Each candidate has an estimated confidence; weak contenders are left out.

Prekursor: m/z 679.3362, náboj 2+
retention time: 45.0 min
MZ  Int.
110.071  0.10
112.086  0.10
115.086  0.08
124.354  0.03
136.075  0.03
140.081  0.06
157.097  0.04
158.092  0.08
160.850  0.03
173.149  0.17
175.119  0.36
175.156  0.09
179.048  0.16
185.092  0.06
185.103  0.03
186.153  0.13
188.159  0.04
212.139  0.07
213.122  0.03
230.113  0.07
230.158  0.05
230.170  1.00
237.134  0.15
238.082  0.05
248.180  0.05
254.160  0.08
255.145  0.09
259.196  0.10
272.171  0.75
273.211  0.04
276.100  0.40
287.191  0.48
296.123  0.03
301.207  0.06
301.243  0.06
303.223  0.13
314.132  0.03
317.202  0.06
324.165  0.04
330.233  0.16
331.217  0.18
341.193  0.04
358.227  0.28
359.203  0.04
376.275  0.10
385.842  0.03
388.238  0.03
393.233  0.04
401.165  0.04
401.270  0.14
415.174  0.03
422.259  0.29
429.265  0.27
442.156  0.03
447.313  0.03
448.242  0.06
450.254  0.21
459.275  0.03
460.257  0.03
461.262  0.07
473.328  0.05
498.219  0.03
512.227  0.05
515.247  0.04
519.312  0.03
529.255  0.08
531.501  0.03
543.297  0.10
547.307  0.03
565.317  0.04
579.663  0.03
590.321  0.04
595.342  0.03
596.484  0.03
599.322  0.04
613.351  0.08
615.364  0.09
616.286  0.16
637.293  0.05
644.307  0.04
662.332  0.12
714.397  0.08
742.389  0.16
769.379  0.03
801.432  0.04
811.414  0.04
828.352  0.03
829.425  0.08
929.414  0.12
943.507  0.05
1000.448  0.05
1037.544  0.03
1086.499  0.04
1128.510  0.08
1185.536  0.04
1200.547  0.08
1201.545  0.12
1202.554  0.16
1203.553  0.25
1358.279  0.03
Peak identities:
y1+ +C[Carbamidomethyl] 179.048
y2+ +P 276.100
y4+ +PR 529.255
y5+ +S 616.286
y8+ +PSE 929.414
y9+ +A 1000.448
b1+ +[TMT6plex]-G 287.191
b2+ +A 358.227
b3+ +A 429.265
b5+ +PS 613.351
b6+ +E 742.389
b7+ +S 829.425
b10++ +PRP 590.321
y3-NH3+ 415.174
y4-NH3+ 512.227
b5-H2O+ 595.342
b7-H2O+ 811.414
a1+ 259.196
a2+ 330.233
a3+ 401.270
a6+ 714.397
a7+ 801.432
internal-PSE-H2O 296.123
internal-PSE 314.132
internal-SPR 341.193
internal-PSES 401.165
internal-PSESP 498.219
imm R-NH3 112.086
tag ion 230.170
Proposed sequence: [TMT6plex]-GAAPSESPRPC[Carbamidomethyl] [90%]
Modified residues: a TMT 6/10/11-plex tag on the N-terminus and carbamidomethylation on C11
Precursor error: -5.9 ppm
Matched intensity: 42%
Bond coverage: 8 of 10
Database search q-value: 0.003
Source protein: Bcl-2-like protein 12 (BCL2L12, Q9HB09)
Residues: 61-71
Cleavage: one end was not made by the enzyme
Residues whose order the peaks leave open: P4-S5, P8-R9

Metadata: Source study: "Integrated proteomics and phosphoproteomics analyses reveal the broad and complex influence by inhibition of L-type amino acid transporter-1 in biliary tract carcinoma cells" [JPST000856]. The biological source of the sample is Homo sapiens. Sample conditions: strain: KKU-055; material: biliary tract cancer cells; extract: whole proteome. The sample was digested using trypsin. Run on Q Exactive.